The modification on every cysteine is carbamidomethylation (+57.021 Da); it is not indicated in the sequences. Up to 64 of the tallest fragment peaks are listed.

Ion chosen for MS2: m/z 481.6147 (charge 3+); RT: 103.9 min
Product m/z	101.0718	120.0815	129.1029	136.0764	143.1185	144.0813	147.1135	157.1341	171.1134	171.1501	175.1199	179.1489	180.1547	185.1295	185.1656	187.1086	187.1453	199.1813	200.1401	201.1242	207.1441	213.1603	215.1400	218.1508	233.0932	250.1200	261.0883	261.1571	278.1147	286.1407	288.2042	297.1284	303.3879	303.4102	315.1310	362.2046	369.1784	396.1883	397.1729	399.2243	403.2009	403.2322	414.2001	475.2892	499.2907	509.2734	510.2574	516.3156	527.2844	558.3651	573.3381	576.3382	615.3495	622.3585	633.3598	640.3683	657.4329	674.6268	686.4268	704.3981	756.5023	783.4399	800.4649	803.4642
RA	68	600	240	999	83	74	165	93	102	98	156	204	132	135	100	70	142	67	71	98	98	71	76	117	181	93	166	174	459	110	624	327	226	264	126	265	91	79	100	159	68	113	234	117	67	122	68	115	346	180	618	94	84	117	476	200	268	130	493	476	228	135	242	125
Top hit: QADVIIVAGTLTNK
Confidence: 75%
Other candidates: QADVLIVAGTLTNK (20%)
Mass alone cannot separate the I and L versions.
Matched peaks, taking the likeliest candidate: y6 = 633.3598; y7 = 704.3981; b5 = 527.2844; y3 = 362.2046; y1-H2O = 129.1029; b4 = 414.2001; b6 = 640.3683; y2 = 261.1571; y1 = 147.1135; ADVI internal = 399.2243; b3 = 315.1310; y8 = 803.4642; b5-H2O = 509.2734; y4 = 475.2892; ADV internal = 286.1407; b4-NH3 = 397.1729; y5 = 576.3382; y6-H2O = 615.3495; b4-H2O = 396.1883; a1 = 101.0718; b5-NH3 = 510.2574; a5 = 499.2907
Likely interfering peptide: YNLGLDLR (2+), giving y1 = 175.1199; b2 = 278.1147; y2 = 288.2042; y3 = 403.2322; y4 = 516.3156; y5 = 573.3381; y6 = 686.4268; y7 = 800.4649

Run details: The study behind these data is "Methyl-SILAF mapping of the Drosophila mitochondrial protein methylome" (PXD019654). The sample derives from Drosophila melanogaster. The peptides result from digestion with trypsin. Fragmentation used: HCD.